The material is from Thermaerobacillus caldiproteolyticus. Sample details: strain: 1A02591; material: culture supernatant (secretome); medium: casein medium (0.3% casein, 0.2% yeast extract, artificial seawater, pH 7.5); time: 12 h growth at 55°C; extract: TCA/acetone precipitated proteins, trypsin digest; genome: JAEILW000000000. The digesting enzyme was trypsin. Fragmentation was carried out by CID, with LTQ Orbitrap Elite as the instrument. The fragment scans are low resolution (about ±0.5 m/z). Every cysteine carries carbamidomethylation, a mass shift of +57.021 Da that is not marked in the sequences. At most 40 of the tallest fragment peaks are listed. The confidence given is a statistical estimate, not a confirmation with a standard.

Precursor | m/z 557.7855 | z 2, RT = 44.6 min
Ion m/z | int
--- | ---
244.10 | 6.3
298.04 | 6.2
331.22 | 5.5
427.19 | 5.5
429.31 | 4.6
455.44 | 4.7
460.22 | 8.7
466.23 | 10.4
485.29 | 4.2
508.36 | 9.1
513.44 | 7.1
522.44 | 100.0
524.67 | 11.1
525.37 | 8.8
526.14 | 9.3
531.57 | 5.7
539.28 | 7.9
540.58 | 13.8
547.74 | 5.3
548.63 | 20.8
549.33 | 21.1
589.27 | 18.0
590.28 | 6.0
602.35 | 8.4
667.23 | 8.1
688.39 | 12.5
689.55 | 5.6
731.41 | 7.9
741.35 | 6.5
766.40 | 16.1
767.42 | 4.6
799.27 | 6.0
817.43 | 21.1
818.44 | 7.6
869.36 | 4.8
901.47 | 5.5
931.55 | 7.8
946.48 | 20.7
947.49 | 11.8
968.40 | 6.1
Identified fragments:
331.22 → y3
460.22 → y4
589.27 → y5
688.39 → y6
817.43 → y7
946.48 → y8
522.44 → y9++
298.04 → b3
427.19 → b4
526.14 → b5
968.40 → b9
766.40 → b7-H2O
869.36 → a8
548.63 → p-H2O++
590.28 → y5 iso1
689.55 → y6 iso1
767.42 → b7-H2O iso1
818.44 → y7 iso1
947.49 → y8 iso1
Matches:
* APEEVEEIAK, firm, 99%
Modifications: none | Formula: C48H79N11O19 | Calculated mass: 1113.5554 Da | Precursor mass error: +1.0 ppm | Matched intensity: 63% | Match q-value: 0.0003 | Protein: DNA polymerase III PolC-type (polC, A0A7W0BXV0) | Position in protein: 676-685